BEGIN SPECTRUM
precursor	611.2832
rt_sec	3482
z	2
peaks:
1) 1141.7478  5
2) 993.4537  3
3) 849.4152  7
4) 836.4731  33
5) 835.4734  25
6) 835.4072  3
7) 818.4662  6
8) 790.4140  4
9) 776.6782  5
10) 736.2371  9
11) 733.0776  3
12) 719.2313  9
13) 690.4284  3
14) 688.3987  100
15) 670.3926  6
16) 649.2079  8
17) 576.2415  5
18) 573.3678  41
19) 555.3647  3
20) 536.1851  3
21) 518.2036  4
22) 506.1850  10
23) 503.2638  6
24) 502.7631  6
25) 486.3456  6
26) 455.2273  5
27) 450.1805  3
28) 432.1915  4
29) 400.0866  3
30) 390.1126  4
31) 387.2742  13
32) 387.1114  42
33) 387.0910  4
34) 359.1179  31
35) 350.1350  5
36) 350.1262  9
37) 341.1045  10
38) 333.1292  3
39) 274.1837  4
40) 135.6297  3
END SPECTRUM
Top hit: C(pyrocam)GWFDSVLVR 40% or something else 60%
Precursor neutral mass: 1220.552 Da
Ion assignments: 274.1837 is y(2); 387.2742 is y(3); 486.3456 is y(4); 573.3678 is y(5); 688.3987 is y(6); 835.4734 is y(7); 387.1114 is b(3); 649.2079 is b(5); 736.2371 is b(6); 555.3647 is y(5)-H2O; 670.3926 is y(6)-H2O; 502.7631 is y(8)-NH3²⁺; 359.1179 is a(3); 350.1350 is internal FDS; 503.2638 is y(8)-NH3²⁺ iso1

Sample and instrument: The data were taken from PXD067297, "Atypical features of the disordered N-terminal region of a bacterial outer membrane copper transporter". The specimen is from Caulobacter vibrioides NA1000. Digestion was done with trypsin. Acquisition was done on timsTOF Pro.